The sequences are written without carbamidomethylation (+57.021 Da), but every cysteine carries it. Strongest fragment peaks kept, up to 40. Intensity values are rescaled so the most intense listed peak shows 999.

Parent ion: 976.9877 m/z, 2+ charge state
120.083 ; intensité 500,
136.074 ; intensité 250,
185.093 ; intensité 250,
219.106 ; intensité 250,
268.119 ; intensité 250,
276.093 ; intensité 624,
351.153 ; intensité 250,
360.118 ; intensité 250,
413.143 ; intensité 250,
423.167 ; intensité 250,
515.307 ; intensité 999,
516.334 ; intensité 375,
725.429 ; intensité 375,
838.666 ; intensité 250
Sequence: SMGFYGEEDVLPLPSIAK (possible)
Measured neutral mass: 1951.961 Da
Explained peaks: 515.307 (y5), 725.429 (y7), 276.093 (b3), 423.167 (b4), 185.093 (int. PS), 120.083 (imm F), 136.074 (imm Y)

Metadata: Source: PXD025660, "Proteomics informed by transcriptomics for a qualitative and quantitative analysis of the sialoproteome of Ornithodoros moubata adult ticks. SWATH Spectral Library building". Organism of origin: Ornithodoros moubata. Experimental condition: material: saliva; time: adult, newly moulted, 4 months old; treatment: pilocarpine-stimulated salivation. enzyme=trypsin. Tandem mass spectra were obtained on TripleTOF 6600.